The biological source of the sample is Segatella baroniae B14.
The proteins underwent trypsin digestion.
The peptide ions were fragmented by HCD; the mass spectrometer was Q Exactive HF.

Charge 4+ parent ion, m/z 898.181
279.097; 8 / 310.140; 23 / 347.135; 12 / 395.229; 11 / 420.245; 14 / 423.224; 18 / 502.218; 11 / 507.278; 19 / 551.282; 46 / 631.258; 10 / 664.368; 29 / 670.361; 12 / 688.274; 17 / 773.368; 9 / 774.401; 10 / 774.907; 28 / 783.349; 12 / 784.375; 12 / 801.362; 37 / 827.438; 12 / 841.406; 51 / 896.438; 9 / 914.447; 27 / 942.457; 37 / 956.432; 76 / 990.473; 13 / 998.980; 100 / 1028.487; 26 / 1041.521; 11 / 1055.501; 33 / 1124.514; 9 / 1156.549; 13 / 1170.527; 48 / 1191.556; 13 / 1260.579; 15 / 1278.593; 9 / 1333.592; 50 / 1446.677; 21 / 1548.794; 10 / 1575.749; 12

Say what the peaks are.
ion	m/z
y4	420.25
y5 +S	507.28
y8 +GNY	841.41
y9 +D	956.43
y10 +V	1055.50
y11 +D	1170.53
y12 +Y	1333.59
y13 +I	1446.68
y18^2	998.98
b5	502.22
b6 +E	631.26
b7 +G	688.27
b8 +L	801.36
b9 +I	914.45
b10 +N	1028.49
b11 +Y	1191.56
b12 +S	1278.59
y18-NH3^2	990.47
b8-H2O	783.35
b9-H2O	896.44
b12-H2O	1260.58
b15-H2O	1575.75
a8	773.37
internal YD	279.10
internal PPD	310.14
internal PPDI	423.22
internal PPDIQ	551.28
internal PPDIQI	664.37

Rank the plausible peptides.
LADSDEGLINYSLTTPPDIQIYDVDGNYSSVSK - 99%